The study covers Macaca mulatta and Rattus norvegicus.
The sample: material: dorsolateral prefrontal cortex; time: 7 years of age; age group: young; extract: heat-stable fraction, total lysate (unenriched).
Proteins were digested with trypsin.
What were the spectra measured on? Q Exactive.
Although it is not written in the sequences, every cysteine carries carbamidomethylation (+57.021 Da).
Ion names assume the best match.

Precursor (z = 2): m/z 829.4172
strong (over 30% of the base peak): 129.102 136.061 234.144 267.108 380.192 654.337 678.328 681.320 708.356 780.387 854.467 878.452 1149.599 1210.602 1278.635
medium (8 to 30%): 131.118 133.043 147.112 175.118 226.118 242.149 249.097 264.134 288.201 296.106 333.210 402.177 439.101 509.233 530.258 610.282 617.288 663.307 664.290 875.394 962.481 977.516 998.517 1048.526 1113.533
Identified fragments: y11 (1149.599), y13++ (708.356), y8 (878.452), int(EH) (267.108), y12 (1278.635), b3 (380.192), y2 (234.144), b7 (780.387), y6 (678.328), y1-H2O (129.102), b6 (681.320), b4 (509.233), b9-H2O (962.481), b5 (610.282), y3 (333.210), y1 (147.112), y9 (977.516), int(EH-H2O) (249.097), b12++ (663.307)
Top hit: LEHETAVTVSEEVSK
ID confidence: almost certain
Modifications: none; Monoisotopic mass: 1656.8206 Da; Intensity explained: 63%; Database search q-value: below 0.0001; Measured neutral mass: 1656.820 Da; Order not shown by the fragments: L1-E2, T8-V9, S10-E12